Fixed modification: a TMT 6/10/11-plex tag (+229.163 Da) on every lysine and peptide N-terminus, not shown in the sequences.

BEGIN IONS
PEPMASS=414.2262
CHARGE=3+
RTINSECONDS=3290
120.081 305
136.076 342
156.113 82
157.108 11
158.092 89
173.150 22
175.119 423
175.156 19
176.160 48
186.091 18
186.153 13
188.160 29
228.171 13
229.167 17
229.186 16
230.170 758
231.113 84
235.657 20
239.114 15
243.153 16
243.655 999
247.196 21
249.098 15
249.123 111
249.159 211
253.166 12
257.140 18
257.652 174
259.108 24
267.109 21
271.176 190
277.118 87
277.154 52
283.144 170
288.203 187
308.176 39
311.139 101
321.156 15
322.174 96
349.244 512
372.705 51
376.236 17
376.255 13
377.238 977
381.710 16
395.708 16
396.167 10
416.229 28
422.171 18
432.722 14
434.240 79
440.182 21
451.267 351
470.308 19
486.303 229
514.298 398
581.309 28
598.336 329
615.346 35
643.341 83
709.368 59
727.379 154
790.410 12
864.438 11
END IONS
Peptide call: FHEFYIR - 99%
Theoretical neutral mass: 1239.6603 Da
Error: -2.9 ppm
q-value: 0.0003
Measured neutral mass: 1239.657 Da
Residues whose order the peaks leave open: none
What each peak is: b1+ = 377.238, tag ion = 230.170, a1+ = 349.244, y1+ = 175.119, b2+ = 514.298, y3+ = 451.267, immonium Y = 136.076, y4+ = 598.336, immonium F = 120.081, a2+ = 486.303, int(YI-CO) = 249.159, y2-NH3+ = 271.176, y2+ = 288.203, b2++ = 257.652, int(FY-CO) = 283.144, y5+ = 727.379, int(EF-CO) = 249.123, int(FY) = 311.139, b3++ = 322.174, y1-NH3+ = 158.092, int(EF) = 277.118, b3+ = 643.341, y3-NH3+ = 434.240, y5-H2O+ = 709.368, int(YI) = 277.154, a3+ = 615.346, y4-NH3+ = 581.309, int(EF-H2O) = 259.108, int(EFY) = 440.182, int(HE) = 267.109, int(EFY-H2O) = 422.171, b4++ = 395.708, int(HE-H2O) = 249.098, int(HE-CO) = 239.114, y6++ = 432.722, b4+ = 790.410, y6+ = 864.438, y1-H2O+ = 157.108

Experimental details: The sample comes from Drosophila melanogaster. The sample: run type: fraction series; strain: w1118; material: thorax (skeletal muscle), male; mixed conditions: age 1 week and 8 weeks; fraction: 4. Enzyme used for proteolysis: trypsin. Instrument used: Orbitrap Fusion. Fragmentation used: HCD.